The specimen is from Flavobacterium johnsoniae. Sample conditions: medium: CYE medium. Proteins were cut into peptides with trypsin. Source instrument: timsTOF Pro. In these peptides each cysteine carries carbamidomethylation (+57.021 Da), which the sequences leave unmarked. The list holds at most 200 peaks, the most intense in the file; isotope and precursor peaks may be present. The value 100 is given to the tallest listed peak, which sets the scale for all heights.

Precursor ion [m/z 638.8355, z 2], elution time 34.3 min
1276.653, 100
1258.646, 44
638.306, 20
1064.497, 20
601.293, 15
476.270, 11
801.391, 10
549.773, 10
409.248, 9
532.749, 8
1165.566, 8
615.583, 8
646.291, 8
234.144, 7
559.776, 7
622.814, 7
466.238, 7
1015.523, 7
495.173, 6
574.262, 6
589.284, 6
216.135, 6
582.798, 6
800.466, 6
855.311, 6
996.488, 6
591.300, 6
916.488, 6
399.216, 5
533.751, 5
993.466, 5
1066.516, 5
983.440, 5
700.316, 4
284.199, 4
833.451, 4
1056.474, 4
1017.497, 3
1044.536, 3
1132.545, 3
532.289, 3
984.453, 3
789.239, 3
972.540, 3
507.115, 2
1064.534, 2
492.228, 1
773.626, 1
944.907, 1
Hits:
* LVADMRDIESK (confident)
Modifications: none; Chemical formula: C53H93N15O19S; Calculated mass: 1275.6493 Da; Matched intensity: 43%; Cleavages seen: 6 of 10; Measured neutral mass: 1275.656 Da; Order not shown by the fragments: L1-V2, M5-R6, I8-E9, S10-K11
Peaks accounted for: 216.135: y2-H2O | 234.144: y2 | 284.199: b3 | 399.216: b4 | 476.270: y4 | 532.749: y9^2 | 574.262: y5-NH3 | 591.300: y5 | 801.391: b7 | 993.466: y8 | 1064.497: y9 | 1276.653: prec